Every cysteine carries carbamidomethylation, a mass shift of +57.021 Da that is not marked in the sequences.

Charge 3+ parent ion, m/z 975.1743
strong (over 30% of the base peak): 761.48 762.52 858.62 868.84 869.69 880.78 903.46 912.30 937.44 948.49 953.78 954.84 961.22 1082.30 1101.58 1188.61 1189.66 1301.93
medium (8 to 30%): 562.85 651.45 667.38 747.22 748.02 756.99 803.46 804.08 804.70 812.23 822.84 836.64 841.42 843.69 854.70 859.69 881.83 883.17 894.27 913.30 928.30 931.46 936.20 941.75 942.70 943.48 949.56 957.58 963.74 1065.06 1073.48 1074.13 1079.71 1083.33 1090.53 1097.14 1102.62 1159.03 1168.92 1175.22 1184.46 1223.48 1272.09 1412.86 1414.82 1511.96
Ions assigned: y12(2+) at 651.45 | y7 at 761.48 | y7 iso1 at 762.52 | b17(2+) or y17(2+) at 912.30 | b20(2+) at 1082.30 | y10 at 1101.58 | y10 iso1 at 1102.62 | y11 at 1188.61 | y11 iso1 at 1189.66 | b25(2+) or y12 at 1301.93 | b13 at 1412.86 | y13 at 1414.82 | y14 at 1511.96
Candidate sequences:
1. DGM[+15.9949]QKRPGTLSPQPLLSPQDPAALSFR (0.60)

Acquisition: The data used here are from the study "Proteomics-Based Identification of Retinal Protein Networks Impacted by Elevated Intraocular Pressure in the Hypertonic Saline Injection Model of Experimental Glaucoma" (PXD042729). The biological material was derived from Rattus norvegicus. Experimental condition: strain: Brown Norway; material: retina; health: ocular hypertension; treatment: hypertonic saline episcleral vein injection; time: 3 weeks after ocular hypertension. Protein digestion was performed with trypsin. What were the spectra measured on? LTQ Orbitrap Velos. Fragment masses are of low resolution, good to about 0.5 m/z.